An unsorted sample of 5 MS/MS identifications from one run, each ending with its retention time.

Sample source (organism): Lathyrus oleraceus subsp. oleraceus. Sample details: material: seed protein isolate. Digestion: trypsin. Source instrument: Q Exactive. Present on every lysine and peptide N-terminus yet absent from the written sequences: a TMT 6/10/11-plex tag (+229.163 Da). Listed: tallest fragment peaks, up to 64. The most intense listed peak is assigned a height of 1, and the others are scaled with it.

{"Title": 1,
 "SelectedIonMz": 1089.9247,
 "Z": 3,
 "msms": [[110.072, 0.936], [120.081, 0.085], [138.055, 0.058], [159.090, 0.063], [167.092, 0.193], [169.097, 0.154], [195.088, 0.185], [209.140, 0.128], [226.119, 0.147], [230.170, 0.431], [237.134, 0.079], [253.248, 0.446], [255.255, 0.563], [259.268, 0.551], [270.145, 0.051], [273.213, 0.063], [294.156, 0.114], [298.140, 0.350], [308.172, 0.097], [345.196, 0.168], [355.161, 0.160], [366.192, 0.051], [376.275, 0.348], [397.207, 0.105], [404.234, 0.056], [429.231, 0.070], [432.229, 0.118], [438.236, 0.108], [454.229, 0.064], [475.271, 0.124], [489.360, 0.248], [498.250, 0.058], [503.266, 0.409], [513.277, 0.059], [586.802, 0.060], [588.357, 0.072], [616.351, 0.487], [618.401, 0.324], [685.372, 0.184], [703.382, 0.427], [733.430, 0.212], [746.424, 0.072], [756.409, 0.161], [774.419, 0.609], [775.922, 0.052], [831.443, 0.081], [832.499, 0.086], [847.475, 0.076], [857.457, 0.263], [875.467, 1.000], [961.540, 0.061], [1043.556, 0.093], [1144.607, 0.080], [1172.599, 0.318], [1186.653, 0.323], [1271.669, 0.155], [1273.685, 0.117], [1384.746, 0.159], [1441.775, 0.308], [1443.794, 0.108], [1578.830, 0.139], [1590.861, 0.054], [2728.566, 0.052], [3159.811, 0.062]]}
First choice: DSAISATPAEVLGHVFGLSPQEVN(deam)ELK
Estimated probability: 0.99
Assignments: 110.07: imm(H) | 120.08: imm(F) | 167.09: int(GH-CO) | 169.10: int(PA) | 195.09: int(GH) | 209.14: int(HV-CO) | 226.12: int(PQ) | 230.17: cleaved tag | 237.13: int(HV) | 270.15: int(ATP) | 294.16: int(GHV) | 298.14: int(PAE) | 308.17: int(LGH) | 345.20: b1+ | 355.16: int(PQE) | 376.28: y1+ | 397.21: int(PAEV) | 404.23: a2+ | 432.23: b2+ | 454.23: int(PQEV) | 475.27: a3+ | 489.36: y2+ | 503.27: b3+ | 588.36: a4+ | 616.35: b4+ | 618.40: y3+ | 685.37: b5-H2O+ | 703.38: b5+ | 733.43: y4+ | 746.42: a6+ | 756.41: b6-H2O+ | 774.42: b6+ | 832.50: y5+ | 847.48: a7+ | 857.46: b7-H2O+ | 875.47: b7+ | 961.54: y6+ | 1043.56: b9+ | 1144.61: a10+ | 1172.60: b10+ | 1186.65: y8+ | 1271.67: b11+ | 1273.69: y9+ | 1384.75: b12+ | 1441.78: b13+ | 1443.79: y11+ | 1578.83: b14+ | 1590.86: y12+
RT (min): 88.6

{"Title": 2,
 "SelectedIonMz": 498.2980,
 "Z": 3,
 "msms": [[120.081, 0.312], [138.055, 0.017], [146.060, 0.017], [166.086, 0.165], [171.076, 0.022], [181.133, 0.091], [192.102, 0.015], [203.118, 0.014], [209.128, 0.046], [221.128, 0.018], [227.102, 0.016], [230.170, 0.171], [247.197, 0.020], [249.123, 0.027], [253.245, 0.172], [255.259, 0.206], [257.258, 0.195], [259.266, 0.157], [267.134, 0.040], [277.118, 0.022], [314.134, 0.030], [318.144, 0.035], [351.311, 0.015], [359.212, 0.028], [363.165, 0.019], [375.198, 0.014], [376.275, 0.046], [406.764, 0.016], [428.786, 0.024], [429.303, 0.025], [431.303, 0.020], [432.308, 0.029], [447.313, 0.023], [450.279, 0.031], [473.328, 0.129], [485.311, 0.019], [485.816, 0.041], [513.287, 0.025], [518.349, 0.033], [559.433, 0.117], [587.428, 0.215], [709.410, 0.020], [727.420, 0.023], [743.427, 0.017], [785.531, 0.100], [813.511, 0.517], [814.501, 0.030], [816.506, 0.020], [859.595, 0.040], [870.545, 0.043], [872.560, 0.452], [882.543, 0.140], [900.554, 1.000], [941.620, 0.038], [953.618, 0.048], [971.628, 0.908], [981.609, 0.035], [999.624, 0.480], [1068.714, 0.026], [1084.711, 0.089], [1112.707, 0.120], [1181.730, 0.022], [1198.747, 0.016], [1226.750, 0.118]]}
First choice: KPESVLNTF
Estimated probability: 0.99
Assignments: 120.08: imm(F) | 166.09: y1+ | 227.10: int(PE) | 230.17: cleaved tag | 249.12: y2-H2O+ | 267.13: y2+ | 314.13: int(PES) | 363.17: y3-H2O+ | 559.43: a1+ | 587.43: b1+ | 785.53: a3+ | 872.56: a4+ | 882.54: b4-H2O+ | 900.55: b4+ | 971.63: a5+ | 981.61: b5-H2O+ | 999.62: b5+ | 1084.71: a6+ | 1112.71: b6+ | 1198.75: a7+ | 1226.75: b7+
RT (min): 55.8

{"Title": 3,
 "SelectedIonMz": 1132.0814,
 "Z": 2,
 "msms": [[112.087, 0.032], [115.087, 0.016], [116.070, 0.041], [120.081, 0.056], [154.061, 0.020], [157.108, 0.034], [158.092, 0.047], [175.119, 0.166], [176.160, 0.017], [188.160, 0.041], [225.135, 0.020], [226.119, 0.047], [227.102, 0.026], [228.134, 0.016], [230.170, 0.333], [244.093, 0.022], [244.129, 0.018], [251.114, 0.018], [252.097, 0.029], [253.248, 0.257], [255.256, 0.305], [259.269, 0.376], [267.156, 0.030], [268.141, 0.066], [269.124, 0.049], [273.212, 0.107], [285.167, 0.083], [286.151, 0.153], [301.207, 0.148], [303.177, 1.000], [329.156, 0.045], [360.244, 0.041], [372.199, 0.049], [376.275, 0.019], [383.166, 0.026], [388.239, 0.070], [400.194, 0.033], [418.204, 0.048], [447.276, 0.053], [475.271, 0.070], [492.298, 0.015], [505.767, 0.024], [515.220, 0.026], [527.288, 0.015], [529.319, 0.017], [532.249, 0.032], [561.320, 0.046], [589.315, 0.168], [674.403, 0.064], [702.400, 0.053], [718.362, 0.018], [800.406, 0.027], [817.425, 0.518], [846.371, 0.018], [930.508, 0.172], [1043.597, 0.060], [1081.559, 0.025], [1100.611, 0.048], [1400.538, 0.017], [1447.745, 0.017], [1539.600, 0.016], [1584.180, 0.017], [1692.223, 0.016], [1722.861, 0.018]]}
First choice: ASSNLDLLGFGINAENN(deam)QR
Estimated probability: 0.99
Assignments: 112.09: imm(R-NH3) | 120.08: imm(F) | 157.11: y1-H2O+ | 158.09: y1-NH3+ | 175.12: y1+ | 228.13: int(NL) | 230.17: cleaved tag | 244.09: int(EN) | 273.21: a1+ | 285.17: y2-H2O+ | 286.15: y2-NH3+ | 301.21: b1+ | 303.18: y2+ | 360.24: a2+ | 388.24: b2+ | 400.19: y3-H2O+ | 418.20: y3+ | 447.28: a3+ | 475.27: b3+ | 515.22: y4-NH3+ | 532.25: y4+ | 561.32: a4+ | 589.32: b4+ | 674.40: a5+ | 702.40: b5+ | 800.41: b6-NH3+ | 817.43: b6+ | 846.37: y7+ | 930.51: b7+ | 1043.60: b8+ | 1100.61: b9+
RT (min): 72.8

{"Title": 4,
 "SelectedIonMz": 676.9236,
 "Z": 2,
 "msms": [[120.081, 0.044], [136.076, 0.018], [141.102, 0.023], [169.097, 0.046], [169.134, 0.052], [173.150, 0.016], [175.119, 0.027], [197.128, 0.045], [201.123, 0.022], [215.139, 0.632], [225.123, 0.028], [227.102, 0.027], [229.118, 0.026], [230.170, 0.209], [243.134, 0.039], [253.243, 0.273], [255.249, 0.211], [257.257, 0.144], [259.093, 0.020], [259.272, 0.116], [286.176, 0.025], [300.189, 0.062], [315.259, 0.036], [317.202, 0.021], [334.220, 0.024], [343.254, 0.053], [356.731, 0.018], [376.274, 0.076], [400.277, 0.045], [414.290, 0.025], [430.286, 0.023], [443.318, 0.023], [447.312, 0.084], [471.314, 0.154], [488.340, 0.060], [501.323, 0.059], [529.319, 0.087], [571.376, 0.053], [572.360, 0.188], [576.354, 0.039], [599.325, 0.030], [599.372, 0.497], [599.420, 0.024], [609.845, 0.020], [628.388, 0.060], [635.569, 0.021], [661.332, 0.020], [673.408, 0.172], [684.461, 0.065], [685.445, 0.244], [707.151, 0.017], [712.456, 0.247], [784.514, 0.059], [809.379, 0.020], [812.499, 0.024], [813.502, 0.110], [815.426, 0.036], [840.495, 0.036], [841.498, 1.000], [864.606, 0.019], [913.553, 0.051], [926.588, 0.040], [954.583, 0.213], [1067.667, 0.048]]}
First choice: LGAQLEILAPV
Estimated probability: 0.99
Assignments: 141.10: int(AP-CO) | 169.10: int(AP) | 197.13: y2-H2O+ | 215.14: y2+ | 225.12: int(LE-H2O) | 230.17: cleaved tag | 243.13: int(LE) | 286.18: y3+ | 315.26: a1+ | 343.25: b1+ | 400.28: b2+ | 443.32: a3+ | 471.31: b3+ | 571.38: a4+ | 599.37: b4+ | 684.46: a5+ | 712.46: b5+ | 813.50: a6+ | 841.50: b6+ | 926.59: a7+ | 954.58: b7+ | 1067.67: b8+
RT (min): 87.6

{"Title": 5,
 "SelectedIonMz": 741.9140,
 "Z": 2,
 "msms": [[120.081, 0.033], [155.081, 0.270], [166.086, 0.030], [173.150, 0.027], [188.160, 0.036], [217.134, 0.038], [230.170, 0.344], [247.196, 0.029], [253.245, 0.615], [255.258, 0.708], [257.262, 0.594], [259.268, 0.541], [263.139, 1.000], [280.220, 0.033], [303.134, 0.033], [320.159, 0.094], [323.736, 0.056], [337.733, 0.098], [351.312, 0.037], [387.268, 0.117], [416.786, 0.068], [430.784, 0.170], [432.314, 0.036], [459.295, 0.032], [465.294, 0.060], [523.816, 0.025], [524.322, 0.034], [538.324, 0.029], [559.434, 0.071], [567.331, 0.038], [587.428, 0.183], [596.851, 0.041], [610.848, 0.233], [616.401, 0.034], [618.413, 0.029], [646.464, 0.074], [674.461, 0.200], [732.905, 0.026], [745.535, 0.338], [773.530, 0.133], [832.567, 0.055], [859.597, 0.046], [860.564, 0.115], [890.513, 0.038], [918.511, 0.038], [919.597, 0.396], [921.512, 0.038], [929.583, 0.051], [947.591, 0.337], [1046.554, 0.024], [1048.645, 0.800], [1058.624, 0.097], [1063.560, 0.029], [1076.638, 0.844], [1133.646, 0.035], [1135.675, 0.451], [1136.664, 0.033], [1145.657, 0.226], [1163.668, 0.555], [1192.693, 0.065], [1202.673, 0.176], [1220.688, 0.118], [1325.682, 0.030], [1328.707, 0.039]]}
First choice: KSVSSESGPF
Estimated probability: 0.99
Assignments: 120.08: imm(F) | 155.08: int(GP) | 166.09: y1+ | 230.17: cleaved tag | 263.14: y2+ | 320.16: y3+ | 465.29: b5-H2O++ | 559.43: a1+ | 587.43: b1+ | 610.85: b8++ | 646.46: a2+ | 674.46: b2+ | 732.91: precursor-H2O++ | 745.54: a3+ | 773.53: b3+ | 832.57: a4+ | 860.56: b4+ | 919.60: a5+ | 929.58: b5-H2O+ | 947.59: b5+ | 1048.65: a6+ | 1058.62: b6-H2O+ | 1076.64: b6+ | 1135.68: a7+ | 1145.66: b7-H2O+ | 1163.67: b7+ | 1192.69: a8+ | 1202.67: b8-H2O+ | 1220.69: b8+
RT (min): 41.4